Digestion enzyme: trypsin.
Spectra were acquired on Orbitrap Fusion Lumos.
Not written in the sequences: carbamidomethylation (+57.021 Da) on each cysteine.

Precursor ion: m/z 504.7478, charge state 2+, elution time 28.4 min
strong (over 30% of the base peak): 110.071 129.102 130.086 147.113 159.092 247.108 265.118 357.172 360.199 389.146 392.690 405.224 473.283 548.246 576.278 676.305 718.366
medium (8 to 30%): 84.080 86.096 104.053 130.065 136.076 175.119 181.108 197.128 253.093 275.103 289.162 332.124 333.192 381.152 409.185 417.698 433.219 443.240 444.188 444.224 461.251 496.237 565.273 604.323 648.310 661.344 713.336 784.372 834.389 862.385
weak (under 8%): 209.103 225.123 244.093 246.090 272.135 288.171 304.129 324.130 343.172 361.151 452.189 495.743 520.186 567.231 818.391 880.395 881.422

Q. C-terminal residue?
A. Lysine, written K.

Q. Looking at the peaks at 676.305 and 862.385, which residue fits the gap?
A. Difference 186.080, in line with tryptophan (W) (residue mass 186.079).

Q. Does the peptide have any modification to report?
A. Reportable modification: yes; cyclisation to pyroglutamate on the N-terminus.

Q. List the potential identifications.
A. (-17.03)-QIAHDQWK - 99%

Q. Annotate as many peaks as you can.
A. 84.080: immonium K-NH3 | 86.096: immonium L/I | 110.071: immonium H | 129.102: y1-H2O | 130.086: y1-NH3 | 147.113: y1 | 159.092: immonium W | 181.108: internal AH-CO | 197.128: a2 | 209.103: internal AH | 225.123: b2 | 244.093: internal DQ | 253.093: internal HD | 324.130: internal AHD | 333.192: y2 | 357.172: y5++ | 381.152: internal HDQ | 392.690: y6++ | 405.224: a4 | 433.219: b4 | 443.240: y3-H2O | 444.224: y3-NH3 | 452.189: internal AHDQ | 461.251: y3 | 495.743: parent-H2O++ | 496.237: parent-NH3++ | 548.246: b5 | 567.231: internal HDQW | 576.278: y4 | 648.310: a6 | 676.305: b6 | 713.336: y5 | 784.372: y6 | 834.389: a7 | 862.385: b7
Probable second peptide in the scan: EYGGMLANR, 2+, precursor 505.74. Ions: 175.119: y1 | 289.162: y2 | 360.199: y3 | 473.283: y4 | 604.323: y5 | 661.344: y6 | 718.366: y7